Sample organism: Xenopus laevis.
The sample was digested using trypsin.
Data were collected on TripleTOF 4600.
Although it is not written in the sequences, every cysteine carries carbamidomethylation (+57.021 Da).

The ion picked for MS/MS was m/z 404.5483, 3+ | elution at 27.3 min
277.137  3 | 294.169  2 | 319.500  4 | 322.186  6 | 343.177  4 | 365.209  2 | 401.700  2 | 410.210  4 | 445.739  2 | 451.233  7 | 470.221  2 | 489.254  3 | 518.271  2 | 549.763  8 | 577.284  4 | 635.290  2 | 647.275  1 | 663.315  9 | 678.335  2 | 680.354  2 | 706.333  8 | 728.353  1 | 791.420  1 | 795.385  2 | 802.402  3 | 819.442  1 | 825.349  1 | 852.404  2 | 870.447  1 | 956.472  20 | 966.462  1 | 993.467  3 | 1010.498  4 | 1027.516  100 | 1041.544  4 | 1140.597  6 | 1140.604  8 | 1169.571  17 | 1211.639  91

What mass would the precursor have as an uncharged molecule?
Using (m/z − 1.00728) × 3, the mass is 1210.623 Da.

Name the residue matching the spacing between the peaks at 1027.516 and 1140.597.
The gap is 113.081, which matches leucine or isoleucine (L/I), residue mass 113.084.

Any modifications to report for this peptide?
No, there is none to report.

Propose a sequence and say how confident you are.
ALAHRPDEFR (99%)

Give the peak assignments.
322.186 [y2 +FR], 451.233 [y3 +E], 663.315 [y5 +PD], 410.210 [y6^2 +R], 956.472 [y7 +H], 1027.516 [y8 +A], 343.177 [y8^3], 1140.597 [y9 +L], 445.739 [b8^2], 802.402 [y6-NH3], 401.700 [y6-NH3^2], 470.221 [y7-NH3^2], 1010.498 [y8-NH3], 1211.639 [parent], 294.169 [internal HR], 365.209 [internal AHR]